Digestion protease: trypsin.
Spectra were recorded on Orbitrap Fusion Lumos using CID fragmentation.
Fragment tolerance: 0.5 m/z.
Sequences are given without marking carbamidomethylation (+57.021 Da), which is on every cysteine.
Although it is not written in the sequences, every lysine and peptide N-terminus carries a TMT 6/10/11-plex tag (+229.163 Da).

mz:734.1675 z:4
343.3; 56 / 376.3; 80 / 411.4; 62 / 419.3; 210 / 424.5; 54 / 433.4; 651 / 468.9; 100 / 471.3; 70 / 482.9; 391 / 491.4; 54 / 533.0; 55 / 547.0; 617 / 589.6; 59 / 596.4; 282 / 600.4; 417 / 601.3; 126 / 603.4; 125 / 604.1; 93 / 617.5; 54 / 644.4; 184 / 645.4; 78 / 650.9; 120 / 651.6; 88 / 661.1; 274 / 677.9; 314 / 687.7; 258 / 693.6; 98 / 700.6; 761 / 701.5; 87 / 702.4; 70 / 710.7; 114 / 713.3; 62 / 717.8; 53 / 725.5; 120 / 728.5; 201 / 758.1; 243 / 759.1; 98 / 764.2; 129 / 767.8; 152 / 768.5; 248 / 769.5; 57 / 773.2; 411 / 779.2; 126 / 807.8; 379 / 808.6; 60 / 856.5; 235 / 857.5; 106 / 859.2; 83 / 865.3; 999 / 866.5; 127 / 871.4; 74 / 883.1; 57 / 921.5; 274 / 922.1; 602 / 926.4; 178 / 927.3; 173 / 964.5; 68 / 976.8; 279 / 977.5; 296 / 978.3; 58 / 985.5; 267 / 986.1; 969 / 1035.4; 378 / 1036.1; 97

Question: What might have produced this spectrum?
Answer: IQEQHVQIDVDVSKPDLTAALR
Confidence in the match: confident, 99%

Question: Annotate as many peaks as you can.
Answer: [(644.4, "y6"), (856.5, "y8"), (650.9, "y10 2+"), (700.6, "y11 2+"), (758.1, "y12 2+"), (807.8, "y13 2+"), (921.5, "y15 2+"), (985.5, "y16 2+"), (1035.4, "y17 2+"), (343.3, "b1"), (471.3, "b2"), (600.4, "b3"), (728.5, "b4"), (433.4, "b5 2+"), (964.5, "b6"), (482.9, "b6 2+"), (547.0, "b7 2+"), (603.4, "b8 2+"), (661.1, "b9 2+"), (710.7, "b10 2+"), (767.8, "b11 2+"), (865.3, "y14 2+ or b5"), (601.3, "b3 M+1"), (645.4, "y6 M+1"), (857.5, "y8 M+1")]

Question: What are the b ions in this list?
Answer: b1, b2, b3, b4, b5, b6, b7, b8, b9, b10 and b11.

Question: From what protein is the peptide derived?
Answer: Vimentin (VIM, P08670), residues 249 to 270.

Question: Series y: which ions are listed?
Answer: y6, y8, y10, y11, y12, y13, y15, y16 and y17.

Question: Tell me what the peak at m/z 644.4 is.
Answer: The annotation at m/z 644.4 is y6, which stands for the last 6 residues (LTAALR), charge 1+.